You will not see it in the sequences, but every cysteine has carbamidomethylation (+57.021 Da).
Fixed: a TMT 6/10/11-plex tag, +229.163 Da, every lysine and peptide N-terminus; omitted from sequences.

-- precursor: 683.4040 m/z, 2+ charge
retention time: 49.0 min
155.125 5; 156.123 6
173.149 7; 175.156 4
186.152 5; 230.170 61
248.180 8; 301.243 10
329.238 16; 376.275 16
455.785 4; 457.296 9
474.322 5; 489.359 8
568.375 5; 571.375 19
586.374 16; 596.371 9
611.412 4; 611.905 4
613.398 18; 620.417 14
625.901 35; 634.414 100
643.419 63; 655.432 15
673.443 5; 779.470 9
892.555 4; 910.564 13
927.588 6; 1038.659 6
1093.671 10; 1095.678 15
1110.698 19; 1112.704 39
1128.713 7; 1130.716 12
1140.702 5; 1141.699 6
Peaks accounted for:
* 230.170 = cleaved tag
* 301.243 = a1
* 329.238 = b1
* 376.275 = y1
* 457.296 = b2
* 489.359 = y2
* 596.371 = b3-NH3
* 613.398 = b3
* 634.414 = prec-H3PO4++
* 655.432 = y4-H3PO4
* 779.470 = b5-H3PO4
* 892.555 = b6-H3PO4
Best hit: VQRPS(ph)LK
Chance of being right: 0.99
Mods: phosphorylation on S5
Precursor mass error: -0.9 ppm
Cleavages seen: 5 of 6
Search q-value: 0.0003
Observed mass: 1364.793 Da
Order taken from the database: P4-S5

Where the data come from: Species of origin: Homo sapiens. Four biliary tract cancer cell lines were treated with the LAT1-specific inhibitor JPH203 to examine changes in protein expression and phosphorylation signalling. Treated and control samples of each cell line were labelled with tandem mass tags and analysed as whole proteome and as IMAC-enriched phosphoproteome, each labelled set split into several fractions. Conditions of this sample: strain: HuCCT1; material: biliary tract cancer cells; extract: IMAC phosphopeptide enrichment. Peptides were produced with trypsin as the protease. The experiment used Q Exactive as its mass spectrometer.